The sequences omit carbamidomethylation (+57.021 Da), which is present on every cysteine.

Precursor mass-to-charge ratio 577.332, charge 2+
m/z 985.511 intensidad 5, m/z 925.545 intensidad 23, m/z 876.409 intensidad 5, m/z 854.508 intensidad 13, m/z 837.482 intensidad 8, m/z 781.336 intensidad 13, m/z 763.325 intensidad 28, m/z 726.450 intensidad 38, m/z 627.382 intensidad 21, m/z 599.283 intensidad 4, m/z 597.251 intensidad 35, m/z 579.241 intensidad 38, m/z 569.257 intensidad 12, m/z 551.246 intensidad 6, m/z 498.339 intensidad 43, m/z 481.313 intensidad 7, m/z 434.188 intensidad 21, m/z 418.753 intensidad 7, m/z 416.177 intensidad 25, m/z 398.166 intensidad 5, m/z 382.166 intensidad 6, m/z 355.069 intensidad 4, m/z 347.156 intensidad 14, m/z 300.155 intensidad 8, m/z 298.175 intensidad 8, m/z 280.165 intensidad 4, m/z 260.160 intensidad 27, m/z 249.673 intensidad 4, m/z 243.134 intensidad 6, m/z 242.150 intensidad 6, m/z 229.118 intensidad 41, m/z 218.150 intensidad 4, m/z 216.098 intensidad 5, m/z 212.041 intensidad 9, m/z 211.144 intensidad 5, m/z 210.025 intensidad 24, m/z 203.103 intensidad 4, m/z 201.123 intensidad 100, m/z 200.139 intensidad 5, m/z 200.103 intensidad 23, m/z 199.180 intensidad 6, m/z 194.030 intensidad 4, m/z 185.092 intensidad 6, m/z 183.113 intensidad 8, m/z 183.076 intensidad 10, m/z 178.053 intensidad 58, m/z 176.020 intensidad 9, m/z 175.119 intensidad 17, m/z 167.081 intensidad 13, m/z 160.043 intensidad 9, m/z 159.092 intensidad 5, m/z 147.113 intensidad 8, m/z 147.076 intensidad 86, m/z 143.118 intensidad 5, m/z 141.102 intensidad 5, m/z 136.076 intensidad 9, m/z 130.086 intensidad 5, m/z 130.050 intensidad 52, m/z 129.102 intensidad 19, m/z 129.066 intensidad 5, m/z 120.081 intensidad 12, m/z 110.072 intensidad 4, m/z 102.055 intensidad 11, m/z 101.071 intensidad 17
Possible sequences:
#1 DIAQVEPLIR (prob. 99%)
PTMs: none
Chemical formula: C51H88N14O16
Bonds covered: 6 of 9
Precursor neutral mass: 1152.649 Da
Order taken from the database: D1-I2, P7-I9
Matched peaks:
m/z 985.511 intensidad 5 n/a, m/z 925.545 intensidad 23 y8, m/z 876.409 intensidad 5 n/a, m/z 854.508 intensidad 13 y7, m/z 837.482 intensidad 8 y7-NH3, m/z 781.336 intensidad 13 n/a, m/z 763.325 intensidad 28 n/a, m/z 726.450 intensidad 38 y6, m/z 627.382 intensidad 21 y5, m/z 599.283 intensidad 4 n/a, m/z 597.251 intensidad 35 n/a, m/z 579.241 intensidad 38 n/a, m/z 569.257 intensidad 12 n/a, m/z 551.246 intensidad 6 n/a, m/z 498.339 intensidad 43 y4, m/z 481.313 intensidad 7 y4-NH3, m/z 434.188 intensidad 21 n/a, m/z 418.753 intensidad 7 y7-H2O²⁺, m/z 416.177 intensidad 25 n/a, m/z 398.166 intensidad 5 n/a, m/z 382.166 intensidad 6 n/a, m/z 355.069 intensidad 4 n/a, m/z 347.156 intensidad 14 n/a, m/z 300.155 intensidad 8 b3, m/z 298.175 intensidad 8 n/a, m/z 280.165 intensidad 4 n/a, m/z 260.160 intensidad 27 n/a, m/z 249.673 intensidad 4 n/a, m/z 243.134 intensidad 6 n/a, m/z 242.150 intensidad 6 n/a, m/z 229.118 intensidad 41 b2, m/z 218.150 intensidad 4 n/a, m/z 216.098 intensidad 5 n/a, m/z 212.041 intensidad 9 n/a, m/z 211.144 intensidad 5 n/a, m/z 210.025 intensidad 24 n/a, m/z 203.103 intensidad 4 n/a, m/z 201.123 intensidad 100 a2, m/z 200.139 intensidad 5 n/a, m/z 200.103 intensidad 23 n/a, m/z 199.180 intensidad 6 n/a, m/z 194.030 intensidad 4 n/a, m/z 185.092 intensidad 6 n/a, m/z 183.113 intensidad 8 n/a, m/z 183.076 intensidad 10 n/a, m/z 178.053 intensidad 58 n/a, m/z 176.020 intensidad 9 n/a, m/z 175.119 intensidad 17 y1, m/z 167.081 intensidad 13 n/a, m/z 160.043 intensidad 9 n/a, m/z 159.092 intensidad 5 n/a, m/z 147.113 intensidad 8 n/a, m/z 147.076 intensidad 86 n/a, m/z 143.118 intensidad 5 n/a, m/z 141.102 intensidad 5 n/a, m/z 136.076 intensidad 9 n/a, m/z 130.086 intensidad 5 n/a, m/z 130.050 intensidad 52 n/a, m/z 129.102 intensidad 19 n/a, m/z 129.066 intensidad 5 n/a, m/z 120.081 intensidad 12 n/a, m/z 110.072 intensidad 4 n/a, m/z 102.055 intensidad 11 imm. E, m/z 101.071 intensidad 17 imm. Q

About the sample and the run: This one is from Macrostomum lignano. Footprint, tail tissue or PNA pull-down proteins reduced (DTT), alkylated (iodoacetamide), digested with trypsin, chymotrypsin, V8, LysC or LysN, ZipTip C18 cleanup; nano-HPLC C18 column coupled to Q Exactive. The sample: strain: DV1; material: adhesive footprints. The protein sample was treated with trypsin for digestion. Note that the data were acquired on Q Exactive with HCD fragmentation.